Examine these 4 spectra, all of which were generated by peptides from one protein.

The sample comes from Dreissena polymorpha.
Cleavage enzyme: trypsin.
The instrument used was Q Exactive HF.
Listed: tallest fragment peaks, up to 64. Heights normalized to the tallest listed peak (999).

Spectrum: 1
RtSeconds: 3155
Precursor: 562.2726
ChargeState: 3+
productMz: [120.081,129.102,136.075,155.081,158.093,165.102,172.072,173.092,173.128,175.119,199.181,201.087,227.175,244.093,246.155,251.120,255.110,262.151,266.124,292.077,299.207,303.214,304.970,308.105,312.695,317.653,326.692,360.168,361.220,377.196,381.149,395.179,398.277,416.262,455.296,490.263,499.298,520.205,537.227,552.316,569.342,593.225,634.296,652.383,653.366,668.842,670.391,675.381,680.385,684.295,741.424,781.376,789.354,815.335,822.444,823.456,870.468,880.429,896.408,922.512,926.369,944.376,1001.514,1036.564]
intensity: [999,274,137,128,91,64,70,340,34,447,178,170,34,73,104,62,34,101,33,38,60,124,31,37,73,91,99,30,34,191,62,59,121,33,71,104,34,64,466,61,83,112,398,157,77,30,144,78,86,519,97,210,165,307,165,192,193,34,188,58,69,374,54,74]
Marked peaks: 175.119 -> y1, 246.155 -> y2, 377.196 -> y3, 537.227 -> y4, 684.295 -> y5, 815.335 -> y6, 944.376 -> y7, 299.207 -> b3, 398.277 -> b4, 455.296 -> b5, 569.342 -> b6, 670.391 -> b7, 741.424 -> b8, 870.468 -> b9, 1001.514 -> b10, 158.093 -> y1-NH3, 360.168 -> y3-NH3, 520.205 -> y4-NH3, 926.369 -> y7-H2O, 552.316 -> b6-NH3, 652.383 -> b7-H2O, 653.366 -> b7-NH3, 326.692 -> b7-H2O++, 155.081 -> internal TA-H2O, 172.072 -> internal GN, 173.092 -> internal TA, 201.087 -> internal AE, 292.077 -> internal C(cam)M, 308.105 -> internal FC(cam), 120.081 -> F immonium
Best match: KAVVGNTAEMFC(cam)MAR
Posterior probability: 0.99

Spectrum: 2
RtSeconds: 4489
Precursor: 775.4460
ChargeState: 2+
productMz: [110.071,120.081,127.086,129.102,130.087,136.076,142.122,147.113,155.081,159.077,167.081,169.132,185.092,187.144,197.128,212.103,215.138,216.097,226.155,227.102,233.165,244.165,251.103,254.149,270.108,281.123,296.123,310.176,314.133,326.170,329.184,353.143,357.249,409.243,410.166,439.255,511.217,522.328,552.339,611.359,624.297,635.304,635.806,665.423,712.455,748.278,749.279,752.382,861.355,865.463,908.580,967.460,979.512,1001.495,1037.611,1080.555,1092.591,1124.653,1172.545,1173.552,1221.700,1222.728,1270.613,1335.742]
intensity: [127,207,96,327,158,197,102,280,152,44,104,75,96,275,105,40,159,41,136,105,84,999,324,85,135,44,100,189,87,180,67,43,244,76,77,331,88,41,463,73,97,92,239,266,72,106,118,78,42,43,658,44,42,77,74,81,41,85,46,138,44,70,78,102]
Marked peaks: 147.113 -> y1, 244.165 -> y2, 357.249 -> y3, 712.455 -> y6, 908.580 -> y8, 1037.611 -> y9, 1124.653 -> y10, 1221.700 -> y11, 611.359 -> y11++, 1335.742 -> y13, 215.138 -> b2, 329.184 -> b4, 967.460 -> b10, 1080.555 -> b11, 129.102 -> y1-H2O, 130.087 -> y1-NH3, 226.155 -> y2-H2O, 197.128 -> b2-H2O, 254.149 -> b3-H2O, 624.297 -> b7-H2O, 187.144 -> a2, 212.103 -> internal GGP, 216.097 -> internal TGG, 296.123 -> internal PSE-H2O, 314.133 -> internal PSE, 326.170 -> internal EPV, 439.255 -> internal PVEL, 552.339 -> internal PVELI, 665.423 -> internal PVELII
Best match: LTGGPSEPVELIIPK
Posterior probability: 0.99

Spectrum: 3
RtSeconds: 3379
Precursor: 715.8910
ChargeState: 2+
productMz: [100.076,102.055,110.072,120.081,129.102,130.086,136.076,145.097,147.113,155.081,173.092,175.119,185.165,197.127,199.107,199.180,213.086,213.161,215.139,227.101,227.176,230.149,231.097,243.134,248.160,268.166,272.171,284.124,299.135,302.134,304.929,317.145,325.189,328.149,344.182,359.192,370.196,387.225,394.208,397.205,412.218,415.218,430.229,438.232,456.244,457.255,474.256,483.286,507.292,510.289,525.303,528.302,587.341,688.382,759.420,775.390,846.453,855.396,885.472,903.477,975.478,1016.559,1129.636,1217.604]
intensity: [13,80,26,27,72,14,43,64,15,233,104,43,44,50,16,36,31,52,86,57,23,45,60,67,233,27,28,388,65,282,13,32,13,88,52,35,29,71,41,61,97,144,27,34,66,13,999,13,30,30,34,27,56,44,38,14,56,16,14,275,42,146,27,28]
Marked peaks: 147.113 -> y1, 248.160 -> y2, 474.256 -> y4, 587.341 -> y5, 688.382 -> y6, 759.420 -> y7, 846.453 -> y8, 903.477 -> y9, 1016.559 -> y10, 1129.636 -> y11, 173.092 -> b2, 302.134 -> b3, 415.218 -> b4, 528.302 -> b5, 129.102 -> y1-H2O, 130.086 -> y1-NH3, 230.149 -> y2-H2O, 359.192 -> y3-H2O, 456.244 -> y4-H2O, 885.472 -> y9-H2O, 155.081 -> b2-H2O, 284.124 -> b3-H2O, 397.205 -> b4-H2O, 510.289 -> b5-H2O, 145.097 -> a2, 387.225 -> a4, 197.127 -> internal TI-H2O, 199.107 -> internal PE-CO, 199.180 -> internal IL-CO, 213.086 -> internal TE-H2O, 215.139 -> internal TI, 227.101 -> internal PE, 227.176 -> internal IL, 231.097 -> internal TE, 243.134 -> internal EI, 317.145 -> internal GSAT, 328.149 -> internal PET, 344.182 -> internal TEI, 102.055 -> E immonium
Best match: ATEILGSATIPETK
Posterior probability: 0.99

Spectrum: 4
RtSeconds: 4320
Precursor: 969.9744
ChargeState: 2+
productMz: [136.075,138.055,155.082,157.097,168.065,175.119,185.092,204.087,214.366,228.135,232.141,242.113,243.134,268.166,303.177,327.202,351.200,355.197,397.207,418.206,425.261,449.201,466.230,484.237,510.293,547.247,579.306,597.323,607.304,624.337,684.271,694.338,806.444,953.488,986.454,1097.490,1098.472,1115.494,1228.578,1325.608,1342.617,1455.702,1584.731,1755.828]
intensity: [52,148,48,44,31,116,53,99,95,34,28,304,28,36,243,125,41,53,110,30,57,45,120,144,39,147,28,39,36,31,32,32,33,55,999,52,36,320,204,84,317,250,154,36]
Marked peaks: 175.119 -> y1, 232.141 -> y2, 303.177 -> y3, 418.206 -> y4, 547.247 -> y5, 986.454 -> y9, 1115.494 -> y10, 1228.578 -> y11, 1342.617 -> y12, 1455.702 -> y13, 185.092 -> b2, 242.113 -> b3, 355.197 -> b4, 484.237 -> b5, 597.323 -> b6, 953.488 -> b9, 1097.490 -> y10-H2O, 1098.472 -> y10-NH3, 466.230 -> b5-H2O, 694.338 -> b7-NH3, 806.444 -> b8-H2O, 157.097 -> a2, 327.202 -> a4, 155.082 -> internal PG, 228.135 -> internal LN, 243.134 -> internal LE, 268.166 -> internal PGL, 397.207 -> internal PGLE, 510.293 -> internal PGLEL, 624.337 -> internal PGLELN
Best match: SPGLELNLEPVQDEDAGR
Posterior probability: 0.99

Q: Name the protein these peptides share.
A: Uncharacterized protein (DPMN_031592, A0A9D4M2L8).

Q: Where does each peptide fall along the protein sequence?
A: SPGLELNLEPVQDEDAGR (61-78), KAVVGNTAEMFCMAR (204-218), ATEILGSATIPETK (281-294), LTGGPSEPVELIIPK (564-578).

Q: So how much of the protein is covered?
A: 62 of 913 residues (7%).